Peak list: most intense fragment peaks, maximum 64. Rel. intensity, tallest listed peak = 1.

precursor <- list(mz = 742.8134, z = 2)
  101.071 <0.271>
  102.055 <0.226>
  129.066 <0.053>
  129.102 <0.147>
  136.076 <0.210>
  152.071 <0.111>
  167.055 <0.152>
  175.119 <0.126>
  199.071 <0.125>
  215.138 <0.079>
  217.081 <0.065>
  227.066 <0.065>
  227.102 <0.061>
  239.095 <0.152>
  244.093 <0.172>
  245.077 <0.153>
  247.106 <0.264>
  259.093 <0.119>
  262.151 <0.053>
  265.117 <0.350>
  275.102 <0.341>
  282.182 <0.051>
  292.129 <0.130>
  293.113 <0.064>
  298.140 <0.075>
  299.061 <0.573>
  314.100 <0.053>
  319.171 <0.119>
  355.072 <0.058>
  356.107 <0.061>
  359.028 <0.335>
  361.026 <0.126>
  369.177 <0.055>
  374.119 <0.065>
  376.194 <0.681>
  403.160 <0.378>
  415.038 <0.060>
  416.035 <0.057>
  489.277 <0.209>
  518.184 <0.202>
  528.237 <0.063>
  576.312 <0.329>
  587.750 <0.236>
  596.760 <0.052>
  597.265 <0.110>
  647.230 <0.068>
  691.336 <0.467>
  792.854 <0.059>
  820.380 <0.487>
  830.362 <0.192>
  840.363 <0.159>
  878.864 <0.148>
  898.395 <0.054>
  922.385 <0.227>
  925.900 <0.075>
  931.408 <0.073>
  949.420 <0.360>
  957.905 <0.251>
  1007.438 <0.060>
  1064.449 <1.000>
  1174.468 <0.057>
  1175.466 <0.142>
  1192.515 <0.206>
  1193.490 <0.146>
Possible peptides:
#1 EYQN(+0.98)EEDSLGGSR | confident
Modifications: deamidation on N4
Chemical formula: C59H89N17O28
Error: +4.0 ppm
Protein match: 2-methoxy-6-polyprenyl-1,4-benzoquinol methylase, mitochondrial (COQ5, Q5HYK3)
Taxon: Homo sapiens
Fragment ions:
  101.071 <0.271> "imm Q"
  102.055 <0.226> "a1"
  129.066 <0.053> "unknown"
  129.102 <0.147> "unknown"
  136.076 <0.210> "imm Y"
  152.071 <0.111> "unknown"
  167.055 <0.152> "unknown"
  175.119 <0.126> "y1"
  199.071 <0.125> "unknown"
  215.138 <0.079> "unknown"
  217.081 <0.065> "int N(+0.98)E-CO"
  227.066 <0.065> "int N(+0.98)E-H2O"
  227.102 <0.061> "unknown"
  239.095 <0.152> "unknown"
  244.093 <0.172> "int QN(+0.98)"
  245.077 <0.153> "int N(+0.98)E"
  247.106 <0.264> "unknown"
  259.093 <0.119> "int EE"
  262.151 <0.053> "y2"
  265.117 <0.350> "a2"
  275.102 <0.341> "b2-H2O"
  282.182 <0.051> "unknown"
  292.129 <0.130> "int YQ"
  293.113 <0.064> "b2"
  298.140 <0.075> "unknown"
  299.061 <0.573> "unknown"
  314.100 <0.053> "unknown"
  319.171 <0.119> "y3"
  355.072 <0.058> "unknown"
  356.107 <0.061> "int N(+0.98)EE-H2O"
  359.028 <0.335> "unknown"
  361.026 <0.126> "unknown"
  369.177 <0.055> "unknown"
  374.119 <0.065> "int N(+0.98)EE"
  376.194 <0.681> "y4"
  403.160 <0.378> "b3-H2O"
  415.038 <0.060> "unknown"
  416.035 <0.057> "unknown"
  489.277 <0.209> "y5"
  518.184 <0.202> "b4-H2O"
  528.237 <0.063> "unknown"
  576.312 <0.329> "y6"
  587.750 <0.236> "y11-H2O++"
  596.760 <0.052> "y11++"
  597.265 <0.110> "unknown"
  647.230 <0.068> "b5-H2O"
  691.336 <0.467> "y7"
  792.854 <0.059> "unknown"
  820.380 <0.487> "y8"
  830.362 <0.192> "unknown"
  840.363 <0.159> "unknown"
  878.864 <0.148> "unknown"
  898.395 <0.054> "unknown"
  922.385 <0.227> "unknown"
  925.900 <0.075> "unknown"
  931.408 <0.073> "y9-H2O"
  949.420 <0.360> "y9"
  957.905 <0.251> "unknown"
  1007.438 <0.060> "unknown"
  1064.449 <1.000> "y10"
  1174.468 <0.057> "unknown"
  1175.466 <0.142> "unknown"
  1192.515 <0.206> "y11"
  1193.490 <0.146> "unknown"

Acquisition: The sample derives from Homo sapiens. The sample: material: FFPE prostate tissue; extract: whole cell protein extract; method: super-SILAC spike-in, SAX fractionation, Q Exactive. Enzyme: trypsin. Tandem mass spectra were obtained by HCD.